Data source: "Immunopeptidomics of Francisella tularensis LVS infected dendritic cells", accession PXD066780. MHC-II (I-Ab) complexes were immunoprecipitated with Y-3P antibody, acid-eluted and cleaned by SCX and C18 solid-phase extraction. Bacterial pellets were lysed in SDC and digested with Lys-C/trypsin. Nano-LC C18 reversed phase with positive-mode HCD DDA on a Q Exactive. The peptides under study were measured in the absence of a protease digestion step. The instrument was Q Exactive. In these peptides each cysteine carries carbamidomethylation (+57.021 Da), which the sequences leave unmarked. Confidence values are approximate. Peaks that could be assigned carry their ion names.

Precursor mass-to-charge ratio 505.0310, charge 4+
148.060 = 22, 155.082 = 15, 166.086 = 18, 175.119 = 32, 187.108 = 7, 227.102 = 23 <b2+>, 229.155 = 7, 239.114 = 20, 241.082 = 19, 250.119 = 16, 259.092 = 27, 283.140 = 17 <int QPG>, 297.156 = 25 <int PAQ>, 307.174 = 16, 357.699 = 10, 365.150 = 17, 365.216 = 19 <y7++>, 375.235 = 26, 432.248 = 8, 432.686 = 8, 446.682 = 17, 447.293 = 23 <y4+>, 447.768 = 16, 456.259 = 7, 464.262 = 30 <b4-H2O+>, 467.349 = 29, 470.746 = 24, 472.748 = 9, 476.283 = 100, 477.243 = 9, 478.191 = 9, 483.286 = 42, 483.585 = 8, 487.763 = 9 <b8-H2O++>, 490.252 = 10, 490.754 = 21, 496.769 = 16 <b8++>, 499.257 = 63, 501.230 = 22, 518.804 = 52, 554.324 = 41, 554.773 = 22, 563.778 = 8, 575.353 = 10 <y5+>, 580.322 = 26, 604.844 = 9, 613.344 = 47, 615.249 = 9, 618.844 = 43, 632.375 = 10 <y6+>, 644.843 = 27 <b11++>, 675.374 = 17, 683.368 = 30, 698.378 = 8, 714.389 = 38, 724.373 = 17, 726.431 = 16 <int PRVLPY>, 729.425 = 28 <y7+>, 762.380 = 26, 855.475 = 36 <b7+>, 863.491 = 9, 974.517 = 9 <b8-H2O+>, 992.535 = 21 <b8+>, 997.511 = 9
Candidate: EPRVLPYHPAQPGQATKK (confidence 0.90)
PTMs: none | Elemental formula: C91H145N27O25 | Theoretical neutral mass: 2016.0905 Da | Precursor mass error: +2.2 ppm | Cleavages seen: 7 of 17 | Measured neutral mass: 2016.095 Da | Stretches of unproven order: E1-P2, R3-Y7, P9-Q11, A15-K18